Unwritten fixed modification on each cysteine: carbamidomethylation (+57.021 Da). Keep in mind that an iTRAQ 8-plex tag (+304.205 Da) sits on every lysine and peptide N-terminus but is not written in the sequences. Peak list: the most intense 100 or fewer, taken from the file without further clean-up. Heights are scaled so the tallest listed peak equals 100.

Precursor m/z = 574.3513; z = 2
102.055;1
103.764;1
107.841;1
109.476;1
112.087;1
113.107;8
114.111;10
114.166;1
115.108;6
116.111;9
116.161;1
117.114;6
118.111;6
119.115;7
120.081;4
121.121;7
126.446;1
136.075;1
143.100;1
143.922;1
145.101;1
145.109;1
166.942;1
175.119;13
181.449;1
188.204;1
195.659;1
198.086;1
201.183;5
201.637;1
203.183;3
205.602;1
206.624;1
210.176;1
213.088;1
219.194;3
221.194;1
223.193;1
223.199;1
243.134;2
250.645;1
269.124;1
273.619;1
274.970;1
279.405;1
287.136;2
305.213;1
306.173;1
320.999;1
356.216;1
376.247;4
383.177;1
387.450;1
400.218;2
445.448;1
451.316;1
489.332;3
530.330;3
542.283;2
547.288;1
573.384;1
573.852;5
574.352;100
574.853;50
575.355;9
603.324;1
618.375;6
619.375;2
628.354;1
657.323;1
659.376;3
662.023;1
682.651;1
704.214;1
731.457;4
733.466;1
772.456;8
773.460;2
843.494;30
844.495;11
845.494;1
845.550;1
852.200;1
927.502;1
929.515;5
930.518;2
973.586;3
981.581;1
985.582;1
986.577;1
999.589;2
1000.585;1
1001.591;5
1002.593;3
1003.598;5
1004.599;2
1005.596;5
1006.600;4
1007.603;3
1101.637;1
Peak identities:
574.352  prec++
574.853  prec++ M+1
175.119  y1
114.111  tag reporter
575.355  prec++ M+2
116.111  tag reporter
772.456  y6
113.107  tag reporter
121.121  tag reporter
119.115  tag reporter
618.375  b3
115.108  tag reporter
117.114  tag reporter
118.111  tag reporter
376.247  b1
731.457  b4
530.330  y4
973.586  b6
489.332  b2
659.376  y5
773.460  y6 M+1
400.218  y3-NH3
619.375  b3 M+1
287.136  y2-NH3
102.055  imm. E
356.216  int LEI
112.087  imm. R-NH3
305.213  tag ion
First choice: ALEILER
Estimated confidence: confident, 99%
Formula: C44[13C]7H90N13[15N]O15; Calculated mass: 1146.6915 Da; Error: -3.0 ppm; Share of listed intensity explained: 65%; Measured neutral mass: 1146.688 Da; Order taken from the database: L5-E6

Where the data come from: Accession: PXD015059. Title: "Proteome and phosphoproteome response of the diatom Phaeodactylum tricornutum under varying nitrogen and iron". Species sampled: Phaeodactylum tricornutum. Sample conditions: material: cells; fraction: fraction 2. Mass spectrometer used: LTQ Orbitrap Velos.